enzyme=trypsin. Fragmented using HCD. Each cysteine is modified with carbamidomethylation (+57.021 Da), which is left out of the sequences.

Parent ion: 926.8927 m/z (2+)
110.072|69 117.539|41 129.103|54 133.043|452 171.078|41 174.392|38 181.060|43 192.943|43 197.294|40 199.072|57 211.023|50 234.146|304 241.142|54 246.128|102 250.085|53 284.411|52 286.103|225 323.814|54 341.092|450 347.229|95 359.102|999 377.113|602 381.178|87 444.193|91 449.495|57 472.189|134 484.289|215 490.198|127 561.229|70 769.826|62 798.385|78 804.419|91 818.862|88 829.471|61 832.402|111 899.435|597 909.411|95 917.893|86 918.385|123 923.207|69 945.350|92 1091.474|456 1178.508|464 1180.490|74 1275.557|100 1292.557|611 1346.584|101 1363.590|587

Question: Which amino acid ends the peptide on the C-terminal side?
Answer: Residue: lysine (K).

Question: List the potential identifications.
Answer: ESCIANSGSDCTSHLSK 99%

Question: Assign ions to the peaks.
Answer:
mz,ion
234.146,y2 +SK
347.229,y3 +L
484.289,y4 +H
832.402,y7 +CTS
1091.474,y10 +GSD
1178.508,y11 +S
1292.557,y12 +N
1363.590,y13 +A
818.862,y15²⁺ +CI
377.113,b3 +ESC
490.198,b4 +I
561.229,b5 +A
129.103,y1-H2O
199.072,b2-H2O
359.102,b3-H2O
472.189,b4-H2O
917.893,parent-H2O²⁺
918.385,parent-NH3²⁺
110.072,immonium H
133.043,immonium C(cam)

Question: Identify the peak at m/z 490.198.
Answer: You are looking at b4 at m/z 490.198, which corresponds to the first 4 residues (ESCI), charge 1+.

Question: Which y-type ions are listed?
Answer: y2, y3, y4, y7, y10, y11, y12, y13 and y15.

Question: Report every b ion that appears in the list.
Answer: b3, b4 and b5.